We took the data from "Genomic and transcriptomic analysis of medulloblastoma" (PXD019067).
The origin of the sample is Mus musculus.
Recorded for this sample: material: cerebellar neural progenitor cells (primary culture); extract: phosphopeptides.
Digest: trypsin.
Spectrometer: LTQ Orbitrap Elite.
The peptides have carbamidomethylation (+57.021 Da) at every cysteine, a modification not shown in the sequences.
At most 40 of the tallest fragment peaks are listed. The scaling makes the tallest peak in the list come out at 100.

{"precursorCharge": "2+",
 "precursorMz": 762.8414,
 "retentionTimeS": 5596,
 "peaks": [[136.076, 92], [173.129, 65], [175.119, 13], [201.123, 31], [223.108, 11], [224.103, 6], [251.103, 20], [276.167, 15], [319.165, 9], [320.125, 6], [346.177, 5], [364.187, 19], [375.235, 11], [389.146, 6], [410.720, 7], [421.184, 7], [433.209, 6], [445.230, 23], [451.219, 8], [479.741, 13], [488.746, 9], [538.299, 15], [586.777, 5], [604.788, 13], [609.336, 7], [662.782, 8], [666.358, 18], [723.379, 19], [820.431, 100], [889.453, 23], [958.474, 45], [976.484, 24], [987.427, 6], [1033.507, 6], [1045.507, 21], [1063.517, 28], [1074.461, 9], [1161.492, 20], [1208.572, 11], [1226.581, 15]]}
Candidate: SLYSSS(ph)PGGAYVTR (99%)
Backbone bonds with an ion: 12 of 13
Source protein: Vimentin (Vim, P20152)
Species: Mus musculus
Precursor neutral mass: 1523.668 Da
Fragment ions: 136.08 = Y immonium | 173.13 = a2 | 175.12 = y1 | 201.12 = b2 | 223.11 = int YS-CO | 251.10 = int YS | 276.17 = y2 | 346.18 = b3-H2O | 364.19 = b3 | 375.24 = y3 | 410.72 = y8++ | 433.21 = b4-H2O | 445.23 = y9-H3PO4++ | 451.22 = b4 | 488.75 = y10-H3PO4++ | 538.30 = y4 | 609.34 = y5 | 662.78 = y12++ | 666.36 = y6 | 723.38 = y7 | 820.43 = y8 | 889.45 = y9-H3PO4 | 976.48 = y10-H3PO4 | 987.43 = y9 | 1063.52 = y11-H3PO4 | 1074.46 = y10 | 1161.49 = y11 | 1226.58 = y12-H3PO4